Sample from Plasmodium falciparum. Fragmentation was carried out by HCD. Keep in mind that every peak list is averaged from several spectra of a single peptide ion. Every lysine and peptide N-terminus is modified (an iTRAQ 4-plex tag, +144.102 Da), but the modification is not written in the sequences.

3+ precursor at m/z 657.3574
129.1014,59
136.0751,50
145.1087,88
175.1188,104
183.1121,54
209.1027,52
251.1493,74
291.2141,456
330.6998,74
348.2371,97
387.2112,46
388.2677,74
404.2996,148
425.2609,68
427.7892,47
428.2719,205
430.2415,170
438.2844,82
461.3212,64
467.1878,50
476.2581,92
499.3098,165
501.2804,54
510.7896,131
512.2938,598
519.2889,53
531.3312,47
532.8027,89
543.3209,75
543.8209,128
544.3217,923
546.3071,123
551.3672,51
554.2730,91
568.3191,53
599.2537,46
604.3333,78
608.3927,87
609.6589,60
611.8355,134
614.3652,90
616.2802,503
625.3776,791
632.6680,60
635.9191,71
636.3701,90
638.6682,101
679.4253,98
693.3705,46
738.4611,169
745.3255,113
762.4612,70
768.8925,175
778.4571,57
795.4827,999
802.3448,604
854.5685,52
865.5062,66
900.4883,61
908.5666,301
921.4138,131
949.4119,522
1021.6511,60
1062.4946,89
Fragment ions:
m/z 175.1188: y1
m/z 425.2609: y3
m/z 512.2938: y4
m/z 625.3776: y5
m/z 738.4611: y6
m/z 795.4827: y7
m/z 908.5666: y8
m/z 1021.6511: y9
m/z 387.2112: b2
m/z 616.2802: b4
m/z 745.3255: b5
m/z 802.3448: b6
m/z 949.4119: b7
m/z 1062.4946: b8
m/z 778.4571: y7-NH3
m/z 599.2537: b4-NH3
m/z 921.4138: a7
m/z 251.1493: internal LH
m/z 145.1087: intact tag
Candidate peptides: {"NQNDEGFLLGIISLHR": "99%"}
Modified residues: only the fixed ones
Calculated monoisotopic mass: 1969.0503 Da